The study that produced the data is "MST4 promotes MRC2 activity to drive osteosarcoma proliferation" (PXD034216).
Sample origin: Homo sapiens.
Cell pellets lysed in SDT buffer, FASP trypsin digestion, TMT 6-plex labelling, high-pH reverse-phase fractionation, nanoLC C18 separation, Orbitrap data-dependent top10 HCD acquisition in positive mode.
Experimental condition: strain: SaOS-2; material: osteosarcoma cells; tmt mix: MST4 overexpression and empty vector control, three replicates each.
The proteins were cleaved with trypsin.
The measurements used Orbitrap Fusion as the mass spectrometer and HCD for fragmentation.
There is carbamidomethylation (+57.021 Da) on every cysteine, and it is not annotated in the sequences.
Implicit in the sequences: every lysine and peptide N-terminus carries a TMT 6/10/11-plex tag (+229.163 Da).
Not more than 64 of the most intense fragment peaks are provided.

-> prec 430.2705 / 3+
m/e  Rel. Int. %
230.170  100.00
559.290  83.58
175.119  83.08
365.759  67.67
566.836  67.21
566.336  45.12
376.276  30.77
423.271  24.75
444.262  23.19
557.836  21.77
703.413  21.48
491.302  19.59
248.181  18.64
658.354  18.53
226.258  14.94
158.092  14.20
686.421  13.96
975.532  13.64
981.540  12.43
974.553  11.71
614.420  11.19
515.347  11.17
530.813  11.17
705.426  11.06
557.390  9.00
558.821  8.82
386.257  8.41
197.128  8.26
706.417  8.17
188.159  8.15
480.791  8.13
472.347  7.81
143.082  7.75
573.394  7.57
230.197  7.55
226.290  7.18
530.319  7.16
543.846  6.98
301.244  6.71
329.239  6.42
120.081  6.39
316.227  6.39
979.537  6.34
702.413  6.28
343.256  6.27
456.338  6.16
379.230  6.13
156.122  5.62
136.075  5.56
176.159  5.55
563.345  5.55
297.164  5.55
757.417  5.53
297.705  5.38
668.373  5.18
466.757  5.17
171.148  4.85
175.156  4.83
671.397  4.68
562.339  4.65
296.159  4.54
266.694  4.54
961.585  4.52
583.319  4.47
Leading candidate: VDDVVKR
Confidence: almost certain, 99%
Other possibilities: none
Precursor mass error: -1.5 ppm; Intensity explained: 47%; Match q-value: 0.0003; From protein: Small ribosomal subunit protein uS15m (MRPS15, P82914); Precursor neutral mass: 1287.790 Da; Order taken from the database: none
Matched peaks:
| m/z | ion |
|---|---|
| 175.12 | y1 |
| 266.69 | y2++ |
| 316.23 | y3++ |
| 365.76 | y4++ |
| 423.27 | y5++ |
| 480.79 | y6++ |
| 329.24 | b1 |
| 444.26 | b2 |
| 559.29 | b3 |
| 658.35 | b4 |
| 757.42 | b5 |
| 158.09 | y1-NH3 |
| 515.35 | y2-NH3 |
| 614.42 | y3-NH3 |
| 301.24 | a1 |
| 230.17 | tag ion |